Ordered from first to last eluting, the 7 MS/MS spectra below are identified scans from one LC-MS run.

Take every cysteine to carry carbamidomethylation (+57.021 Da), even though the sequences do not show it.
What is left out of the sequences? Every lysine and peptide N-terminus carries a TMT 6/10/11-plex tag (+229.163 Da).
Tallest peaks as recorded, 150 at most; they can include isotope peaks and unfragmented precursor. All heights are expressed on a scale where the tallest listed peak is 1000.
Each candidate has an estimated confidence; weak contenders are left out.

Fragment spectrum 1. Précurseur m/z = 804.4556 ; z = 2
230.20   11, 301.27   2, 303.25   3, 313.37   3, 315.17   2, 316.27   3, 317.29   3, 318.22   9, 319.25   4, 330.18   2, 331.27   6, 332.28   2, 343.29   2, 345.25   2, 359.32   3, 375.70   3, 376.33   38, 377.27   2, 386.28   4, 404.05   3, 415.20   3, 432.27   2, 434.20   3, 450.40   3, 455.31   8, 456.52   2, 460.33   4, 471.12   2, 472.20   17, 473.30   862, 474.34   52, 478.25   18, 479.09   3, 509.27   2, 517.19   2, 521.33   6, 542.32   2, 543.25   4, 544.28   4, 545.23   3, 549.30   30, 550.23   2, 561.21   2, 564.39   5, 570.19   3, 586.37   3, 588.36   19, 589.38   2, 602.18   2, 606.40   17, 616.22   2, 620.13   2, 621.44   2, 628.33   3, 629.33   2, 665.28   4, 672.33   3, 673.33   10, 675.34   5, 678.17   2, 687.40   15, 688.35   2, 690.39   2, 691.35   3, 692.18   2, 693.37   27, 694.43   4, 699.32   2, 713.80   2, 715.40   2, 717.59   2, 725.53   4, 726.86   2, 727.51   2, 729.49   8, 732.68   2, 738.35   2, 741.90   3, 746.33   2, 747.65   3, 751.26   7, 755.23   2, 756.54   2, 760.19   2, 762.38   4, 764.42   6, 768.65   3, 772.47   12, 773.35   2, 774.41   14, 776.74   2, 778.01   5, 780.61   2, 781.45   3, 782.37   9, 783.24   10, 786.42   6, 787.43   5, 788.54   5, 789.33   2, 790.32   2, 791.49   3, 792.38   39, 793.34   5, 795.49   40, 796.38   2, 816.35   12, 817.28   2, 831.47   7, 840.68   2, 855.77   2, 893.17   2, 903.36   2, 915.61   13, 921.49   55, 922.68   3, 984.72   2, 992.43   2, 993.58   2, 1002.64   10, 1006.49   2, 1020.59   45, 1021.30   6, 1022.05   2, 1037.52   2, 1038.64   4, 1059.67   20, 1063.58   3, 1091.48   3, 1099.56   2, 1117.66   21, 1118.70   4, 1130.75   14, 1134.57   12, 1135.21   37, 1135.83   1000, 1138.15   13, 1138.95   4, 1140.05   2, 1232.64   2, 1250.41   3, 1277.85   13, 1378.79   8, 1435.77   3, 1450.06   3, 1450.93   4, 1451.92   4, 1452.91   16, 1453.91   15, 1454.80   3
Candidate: TFAGSVEVDPK, 0.99
Mods: only the fixed ones; Share of listed intensity explained: 77%; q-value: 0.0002; Observed mass: 1606.897 Da
Marked peaks: 376.33 -> y1, 377.27 -> y1 13C, 473.30 -> y2, 474.34 -> y2 13C, 549.30 -> b3, 550.23 -> b3 13C, 693.37 -> b5, 694.43 -> b5 13C, 792.38 -> b6, 793.34 -> b6 13C, 795.49 -> parent-H2O++, 921.49 -> b7, 922.68 -> b7 13C, 1020.59 -> b8, 1117.66 -> b9-H2O, 1118.70 -> b9-H2O 13C, 1135.83 -> b9

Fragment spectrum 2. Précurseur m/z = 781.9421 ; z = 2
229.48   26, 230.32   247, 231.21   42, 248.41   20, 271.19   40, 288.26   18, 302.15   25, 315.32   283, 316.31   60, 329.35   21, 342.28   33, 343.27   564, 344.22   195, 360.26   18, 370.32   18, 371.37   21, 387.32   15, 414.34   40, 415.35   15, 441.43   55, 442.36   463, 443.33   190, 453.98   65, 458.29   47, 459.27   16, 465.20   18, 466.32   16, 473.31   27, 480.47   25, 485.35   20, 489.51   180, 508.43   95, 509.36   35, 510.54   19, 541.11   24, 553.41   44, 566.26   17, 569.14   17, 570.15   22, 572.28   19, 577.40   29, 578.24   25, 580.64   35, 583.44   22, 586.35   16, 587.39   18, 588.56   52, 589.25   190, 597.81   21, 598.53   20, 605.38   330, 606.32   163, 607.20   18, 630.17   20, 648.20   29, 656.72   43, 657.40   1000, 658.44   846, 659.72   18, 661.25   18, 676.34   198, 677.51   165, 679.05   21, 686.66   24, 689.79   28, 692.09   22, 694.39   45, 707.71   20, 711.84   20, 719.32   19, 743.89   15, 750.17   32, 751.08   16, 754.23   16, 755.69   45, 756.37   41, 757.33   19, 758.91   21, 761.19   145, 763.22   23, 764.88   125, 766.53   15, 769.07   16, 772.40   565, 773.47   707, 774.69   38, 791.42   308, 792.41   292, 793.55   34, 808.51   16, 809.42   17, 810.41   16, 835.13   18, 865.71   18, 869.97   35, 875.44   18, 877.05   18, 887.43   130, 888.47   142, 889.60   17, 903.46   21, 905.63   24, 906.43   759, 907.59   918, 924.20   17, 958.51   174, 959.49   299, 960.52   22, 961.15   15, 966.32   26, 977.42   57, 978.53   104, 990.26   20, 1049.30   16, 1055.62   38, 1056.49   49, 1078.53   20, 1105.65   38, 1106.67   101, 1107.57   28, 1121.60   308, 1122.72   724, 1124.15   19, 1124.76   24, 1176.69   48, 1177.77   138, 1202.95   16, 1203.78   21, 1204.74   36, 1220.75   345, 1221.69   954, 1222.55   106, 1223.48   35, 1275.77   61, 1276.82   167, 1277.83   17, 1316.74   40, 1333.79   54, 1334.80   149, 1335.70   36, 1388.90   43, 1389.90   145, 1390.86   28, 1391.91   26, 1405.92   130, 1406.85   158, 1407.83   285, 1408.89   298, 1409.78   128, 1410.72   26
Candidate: IVYADDAQAVLR, 0.99
Mods: only the fixed ones; Share of listed intensity explained: 40%; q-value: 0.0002; Observed mass: 1561.870 Da
Marked peaks: 271.19 -> y2-NH3, 315.32 -> a1, 343.27 -> b1, 414.34 -> a2, 442.36 -> b2, 443.33 -> b2 13C, 458.29 -> y4, 459.27 -> y4 13C, 577.40 -> a3, 605.38 -> b3, 606.32 -> b3 13C, 657.40 -> y6, 676.34 -> b4, 772.40 -> y7, 791.42 -> b5, 887.43 -> y8, 888.47 -> b6-H2O, 889.60 -> b6-H2O 13C, 906.43 -> b6, 958.51 -> y9, 959.49 -> b7-H2O, 960.52 -> b7-H2O 13C, 977.42 -> b7, 1105.65 -> b8, 1121.60 -> y10, 1176.69 -> b9, 1220.75 -> y11, 1275.77 -> b10, 1388.90 -> b11

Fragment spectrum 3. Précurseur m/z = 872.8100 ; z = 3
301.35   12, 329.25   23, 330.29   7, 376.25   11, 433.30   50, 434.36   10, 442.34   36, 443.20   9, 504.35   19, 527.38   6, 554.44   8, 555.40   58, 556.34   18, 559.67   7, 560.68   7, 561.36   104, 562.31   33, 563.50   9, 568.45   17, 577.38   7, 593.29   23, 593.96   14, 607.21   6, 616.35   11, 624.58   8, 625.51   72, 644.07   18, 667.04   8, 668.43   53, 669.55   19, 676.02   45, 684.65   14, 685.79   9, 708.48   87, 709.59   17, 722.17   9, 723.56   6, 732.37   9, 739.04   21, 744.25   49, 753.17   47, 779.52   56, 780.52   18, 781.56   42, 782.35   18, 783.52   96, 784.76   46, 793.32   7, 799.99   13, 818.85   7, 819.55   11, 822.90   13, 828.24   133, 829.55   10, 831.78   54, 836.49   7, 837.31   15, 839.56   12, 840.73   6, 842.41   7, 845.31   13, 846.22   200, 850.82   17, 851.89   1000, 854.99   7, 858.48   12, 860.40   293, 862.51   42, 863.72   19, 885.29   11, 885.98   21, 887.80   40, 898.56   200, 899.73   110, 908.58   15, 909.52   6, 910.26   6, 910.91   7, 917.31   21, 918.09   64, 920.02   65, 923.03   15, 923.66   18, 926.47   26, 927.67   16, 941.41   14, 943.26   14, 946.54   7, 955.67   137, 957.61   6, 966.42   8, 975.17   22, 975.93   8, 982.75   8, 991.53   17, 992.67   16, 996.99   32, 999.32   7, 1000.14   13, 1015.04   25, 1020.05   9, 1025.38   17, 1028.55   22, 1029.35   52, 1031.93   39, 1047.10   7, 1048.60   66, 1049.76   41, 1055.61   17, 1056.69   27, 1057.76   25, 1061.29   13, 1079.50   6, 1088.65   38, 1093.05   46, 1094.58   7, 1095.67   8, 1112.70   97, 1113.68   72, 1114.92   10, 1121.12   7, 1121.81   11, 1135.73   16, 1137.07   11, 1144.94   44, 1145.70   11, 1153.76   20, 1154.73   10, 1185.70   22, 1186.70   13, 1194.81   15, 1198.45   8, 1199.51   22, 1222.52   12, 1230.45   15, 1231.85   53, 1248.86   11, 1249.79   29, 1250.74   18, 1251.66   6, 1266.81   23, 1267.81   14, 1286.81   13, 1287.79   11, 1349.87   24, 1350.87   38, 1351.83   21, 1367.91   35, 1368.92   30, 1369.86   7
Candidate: VLLIDDGPTLTHGEM(+15.99)AFGAGK, 0.99
Mods: oxidation on M15; Share of listed intensity explained: 55%; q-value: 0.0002; Observed mass: 2615.408 Da
Marked peaks: 329.25 -> b1, 433.30 -> y2, 434.36 -> y2 13C, 442.34 -> b2, 443.20 -> b2 13C, 555.40 -> b3, 556.34 -> b3 13C, 561.36 -> y4, 562.31 -> y4 13C, 668.43 -> b4, 669.55 -> b4 13C, 708.48 -> y5, 709.59 -> y5 13C, 753.17 -> b12++, 779.52 -> y6, 780.52 -> y6 13C, 781.56 -> b13++, 783.52 -> b5, 846.22 -> b14++, 851.89 -> y15-NH3++, 860.40 -> y15++, 898.56 -> b6, 899.73 -> b6 13C, 926.47 -> y7, 927.67 -> y7 13C, 955.67 -> b7, 975.17 -> y17++, 1028.55 -> b17++, 1153.76 -> b9, 1154.73 -> b9 13C, 1266.81 -> b10, 1267.81 -> b10 13C, 1367.91 -> b11, 1368.92 -> b11 13C

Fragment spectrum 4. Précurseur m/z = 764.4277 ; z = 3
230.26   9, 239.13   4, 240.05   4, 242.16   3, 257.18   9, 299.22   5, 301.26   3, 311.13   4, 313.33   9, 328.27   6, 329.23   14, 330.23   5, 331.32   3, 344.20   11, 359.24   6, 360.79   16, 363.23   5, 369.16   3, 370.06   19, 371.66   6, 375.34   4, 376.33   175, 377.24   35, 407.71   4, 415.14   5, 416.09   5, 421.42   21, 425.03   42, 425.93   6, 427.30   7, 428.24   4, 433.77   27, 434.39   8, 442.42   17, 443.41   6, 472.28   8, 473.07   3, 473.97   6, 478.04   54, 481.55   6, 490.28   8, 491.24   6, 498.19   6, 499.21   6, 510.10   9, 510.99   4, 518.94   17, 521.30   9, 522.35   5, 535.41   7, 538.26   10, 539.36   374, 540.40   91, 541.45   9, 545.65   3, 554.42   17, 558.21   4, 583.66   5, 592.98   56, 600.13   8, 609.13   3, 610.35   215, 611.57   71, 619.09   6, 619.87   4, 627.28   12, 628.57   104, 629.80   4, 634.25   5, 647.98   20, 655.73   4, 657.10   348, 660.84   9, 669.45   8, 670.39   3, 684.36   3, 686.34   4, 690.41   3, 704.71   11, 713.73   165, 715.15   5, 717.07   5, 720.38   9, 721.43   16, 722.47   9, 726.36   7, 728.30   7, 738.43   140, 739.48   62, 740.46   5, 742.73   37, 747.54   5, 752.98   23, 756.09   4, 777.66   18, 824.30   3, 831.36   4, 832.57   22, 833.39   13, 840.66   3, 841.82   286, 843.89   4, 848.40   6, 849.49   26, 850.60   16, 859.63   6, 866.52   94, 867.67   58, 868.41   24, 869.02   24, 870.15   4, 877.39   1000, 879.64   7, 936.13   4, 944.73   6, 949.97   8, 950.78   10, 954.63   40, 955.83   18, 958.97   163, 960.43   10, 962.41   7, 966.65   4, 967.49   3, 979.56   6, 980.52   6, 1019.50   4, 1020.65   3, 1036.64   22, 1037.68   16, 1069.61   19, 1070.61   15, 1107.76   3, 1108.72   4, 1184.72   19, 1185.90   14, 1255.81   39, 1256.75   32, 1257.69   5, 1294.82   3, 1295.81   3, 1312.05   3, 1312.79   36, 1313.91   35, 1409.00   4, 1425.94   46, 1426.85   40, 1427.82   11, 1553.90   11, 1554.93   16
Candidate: VIGQDVLDDAGLQQAYK, 0.99
Mods: only the fixed ones; Share of listed intensity explained: 78%; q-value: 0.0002; Observed mass: 2290.261 Da
Marked peaks: 376.33 -> y1, 377.24 -> y1 13C, 421.42 -> b6++, 433.77 -> y5++, 539.36 -> y2, 540.40 -> y2 13C, 592.98 -> b9++, 610.35 -> y3, 628.57 -> b10++, 657.10 -> b11++, 713.73 -> b12++, 738.43 -> y4, 739.48 -> y4 13C, 832.57 -> b14-H2O++, 841.82 -> b14++, 849.49 -> y5-NH3, 850.60 -> y5-NH3 13C, 866.52 -> y5, 867.67 -> y5 13C, 877.39 -> b15++, 954.63 -> b7, 955.83 -> b7 13C, 958.97 -> b16++, 1036.64 -> y7, 1037.68 -> y7 13C, 1255.81 -> b10, 1256.75 -> b10 13C, 1312.79 -> b11, 1313.91 -> b11 13C, 1425.94 -> b12, 1426.85 -> b12 13C

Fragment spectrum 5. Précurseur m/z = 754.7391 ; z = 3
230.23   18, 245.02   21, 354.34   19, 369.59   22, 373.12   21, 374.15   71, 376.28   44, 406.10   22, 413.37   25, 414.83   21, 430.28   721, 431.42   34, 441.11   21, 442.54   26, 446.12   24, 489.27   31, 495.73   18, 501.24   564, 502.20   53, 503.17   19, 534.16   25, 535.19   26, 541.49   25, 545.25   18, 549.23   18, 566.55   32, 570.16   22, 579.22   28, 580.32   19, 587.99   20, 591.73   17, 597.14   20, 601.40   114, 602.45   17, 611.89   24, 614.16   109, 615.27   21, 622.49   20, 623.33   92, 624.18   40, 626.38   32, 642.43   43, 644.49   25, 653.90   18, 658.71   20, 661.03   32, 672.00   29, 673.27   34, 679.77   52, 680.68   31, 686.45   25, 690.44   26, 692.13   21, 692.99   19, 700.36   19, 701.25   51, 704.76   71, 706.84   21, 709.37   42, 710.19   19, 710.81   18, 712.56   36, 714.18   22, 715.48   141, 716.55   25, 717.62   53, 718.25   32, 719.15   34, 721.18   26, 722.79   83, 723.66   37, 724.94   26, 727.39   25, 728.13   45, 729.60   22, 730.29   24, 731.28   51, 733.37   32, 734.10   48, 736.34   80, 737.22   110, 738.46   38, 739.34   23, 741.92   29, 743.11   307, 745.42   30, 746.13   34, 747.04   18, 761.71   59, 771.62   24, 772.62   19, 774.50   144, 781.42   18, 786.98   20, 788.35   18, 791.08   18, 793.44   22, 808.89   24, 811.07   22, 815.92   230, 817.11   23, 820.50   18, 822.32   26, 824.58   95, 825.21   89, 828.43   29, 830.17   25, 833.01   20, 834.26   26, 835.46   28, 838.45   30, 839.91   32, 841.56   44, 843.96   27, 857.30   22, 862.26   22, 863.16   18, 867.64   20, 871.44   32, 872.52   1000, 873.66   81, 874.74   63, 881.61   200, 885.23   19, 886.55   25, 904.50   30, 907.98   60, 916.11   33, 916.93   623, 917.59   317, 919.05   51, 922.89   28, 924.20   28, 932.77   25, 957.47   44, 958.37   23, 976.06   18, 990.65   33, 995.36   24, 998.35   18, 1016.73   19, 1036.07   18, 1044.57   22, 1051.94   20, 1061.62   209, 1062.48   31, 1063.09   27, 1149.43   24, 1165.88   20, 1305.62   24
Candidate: LVVSSCDAPFEITIAPASR, 0.99
Mods: only the fixed ones; Share of listed intensity explained: 48%; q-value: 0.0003; Observed mass: 2261.195 Da
Marked peaks: 430.28 -> y4, 431.42 -> y4 13C, 501.24 -> y5, 502.20 -> y5 13C, 541.49 -> b3, 601.40 -> y11++, 715.48 -> y7 or b5, 774.50 -> y14++ or b12++, 815.92 -> b13-H2O++, 825.21 -> b13++, 828.43 -> y8, 872.52 -> b14-H2O++, 881.61 -> b14++, 916.93 -> b15++, 957.47 -> y9, 958.37 -> y9 13C, 1061.62 -> b8, 1062.48 -> b8 13C, 1305.62 -> b10

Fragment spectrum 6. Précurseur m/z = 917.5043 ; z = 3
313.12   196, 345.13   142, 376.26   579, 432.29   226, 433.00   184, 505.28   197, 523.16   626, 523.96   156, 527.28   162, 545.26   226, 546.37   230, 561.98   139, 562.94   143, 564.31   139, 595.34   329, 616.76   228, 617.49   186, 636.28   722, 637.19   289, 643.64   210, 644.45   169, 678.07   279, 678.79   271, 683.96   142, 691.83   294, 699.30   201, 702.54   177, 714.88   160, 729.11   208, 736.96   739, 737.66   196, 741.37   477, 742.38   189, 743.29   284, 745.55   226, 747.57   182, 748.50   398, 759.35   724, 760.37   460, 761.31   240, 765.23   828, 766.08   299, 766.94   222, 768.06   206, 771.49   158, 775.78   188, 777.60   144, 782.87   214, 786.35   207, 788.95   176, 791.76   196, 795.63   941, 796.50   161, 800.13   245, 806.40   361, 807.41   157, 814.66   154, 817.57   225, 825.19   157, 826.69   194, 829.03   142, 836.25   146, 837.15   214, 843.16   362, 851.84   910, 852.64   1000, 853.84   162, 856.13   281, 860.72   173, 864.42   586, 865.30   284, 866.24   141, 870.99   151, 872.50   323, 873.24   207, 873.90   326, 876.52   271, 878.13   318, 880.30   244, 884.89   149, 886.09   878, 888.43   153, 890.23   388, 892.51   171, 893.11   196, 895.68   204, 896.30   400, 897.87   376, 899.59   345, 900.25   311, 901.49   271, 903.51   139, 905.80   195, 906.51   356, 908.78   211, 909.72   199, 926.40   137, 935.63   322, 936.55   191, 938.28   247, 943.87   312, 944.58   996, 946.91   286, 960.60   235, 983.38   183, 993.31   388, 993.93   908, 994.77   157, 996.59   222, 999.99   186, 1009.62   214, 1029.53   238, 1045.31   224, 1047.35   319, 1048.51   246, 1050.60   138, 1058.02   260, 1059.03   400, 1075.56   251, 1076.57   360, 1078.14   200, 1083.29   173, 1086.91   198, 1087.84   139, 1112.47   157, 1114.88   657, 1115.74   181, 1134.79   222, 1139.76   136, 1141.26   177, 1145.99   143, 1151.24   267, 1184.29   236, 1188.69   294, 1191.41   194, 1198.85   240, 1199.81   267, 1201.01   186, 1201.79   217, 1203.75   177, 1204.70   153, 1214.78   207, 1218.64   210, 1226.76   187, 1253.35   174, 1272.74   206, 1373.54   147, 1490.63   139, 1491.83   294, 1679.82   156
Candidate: SQDAEIGDGTTSVVLIAVELM(+15.99)K, 0.90
Mods: oxidation on M21; Share of listed intensity explained: 26%; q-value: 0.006; Observed mass: 2749.491 Da
Marked peaks: 376.26 -> y1, 523.16 -> y2, 523.96 -> y2 13C, 636.28 -> y3, 637.19 -> y3 13C, 736.96 -> b13-H2O++, 743.29 -> b5-NH3, 765.23 -> y4, 766.08 -> y4 13C, 795.63 -> b14++, 825.19 -> y13++, 851.84 -> b15++, 864.42 -> y5, 865.30 -> y5 13C, 873.24 -> b6, 899.59 -> b16-H2O++, 935.63 -> y6, 936.55 -> y6 13C, 943.87 -> b17++, 993.93 -> b18++, 1045.31 -> b8, 1058.02 -> b19++, 1114.88 -> b20++, 1490.63 -> b13

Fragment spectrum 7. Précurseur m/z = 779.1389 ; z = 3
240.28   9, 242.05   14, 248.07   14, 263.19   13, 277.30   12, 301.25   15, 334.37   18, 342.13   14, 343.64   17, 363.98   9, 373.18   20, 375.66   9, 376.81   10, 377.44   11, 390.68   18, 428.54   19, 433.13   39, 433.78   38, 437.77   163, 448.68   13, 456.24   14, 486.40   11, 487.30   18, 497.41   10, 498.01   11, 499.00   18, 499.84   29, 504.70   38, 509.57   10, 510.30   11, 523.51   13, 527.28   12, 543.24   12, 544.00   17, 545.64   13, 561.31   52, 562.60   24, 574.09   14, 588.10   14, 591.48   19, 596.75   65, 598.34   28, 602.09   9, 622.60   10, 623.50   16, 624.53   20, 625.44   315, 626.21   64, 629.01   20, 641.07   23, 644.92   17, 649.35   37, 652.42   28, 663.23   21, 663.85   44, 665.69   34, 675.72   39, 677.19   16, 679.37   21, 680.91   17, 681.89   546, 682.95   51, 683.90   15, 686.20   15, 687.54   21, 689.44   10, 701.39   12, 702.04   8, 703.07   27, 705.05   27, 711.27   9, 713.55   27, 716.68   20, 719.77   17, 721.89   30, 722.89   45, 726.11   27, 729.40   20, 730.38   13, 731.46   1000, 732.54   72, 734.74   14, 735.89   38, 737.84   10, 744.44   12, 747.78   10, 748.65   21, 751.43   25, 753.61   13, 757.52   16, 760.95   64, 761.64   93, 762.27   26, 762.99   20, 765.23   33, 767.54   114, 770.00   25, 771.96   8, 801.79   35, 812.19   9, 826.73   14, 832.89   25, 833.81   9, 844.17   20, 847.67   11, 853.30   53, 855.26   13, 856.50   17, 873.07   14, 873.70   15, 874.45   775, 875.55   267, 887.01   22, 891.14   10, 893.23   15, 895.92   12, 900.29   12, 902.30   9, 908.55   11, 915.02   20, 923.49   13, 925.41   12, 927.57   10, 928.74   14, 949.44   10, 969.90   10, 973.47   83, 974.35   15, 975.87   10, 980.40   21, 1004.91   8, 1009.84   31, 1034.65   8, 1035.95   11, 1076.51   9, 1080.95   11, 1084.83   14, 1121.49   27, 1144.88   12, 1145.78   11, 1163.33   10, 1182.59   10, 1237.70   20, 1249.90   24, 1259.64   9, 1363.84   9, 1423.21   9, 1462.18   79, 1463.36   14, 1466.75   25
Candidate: IPINLLDIAGLVPGASEGK, 0.99
Mods: only the fixed ones; Share of listed intensity explained: 48%; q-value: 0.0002; Observed mass: 2334.395 Da
Marked peaks: 433.13 -> y2, 437.77 -> y7++, 625.44 -> b10++, 681.89 -> b11++, 721.89 -> y13++, 731.46 -> b12++, 874.45 -> y7, 973.47 -> y8, 974.35 -> y8 13C, 1249.90 -> b10

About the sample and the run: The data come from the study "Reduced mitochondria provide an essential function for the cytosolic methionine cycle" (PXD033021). The sample under study is from Paratrimastix pyriformis. The digestion used trypsin. Fragment spectra were generated by CID and measured on Orbitrap Fusion. Low-resolution MS/MS; allow 0.5 m/z on fragment masses.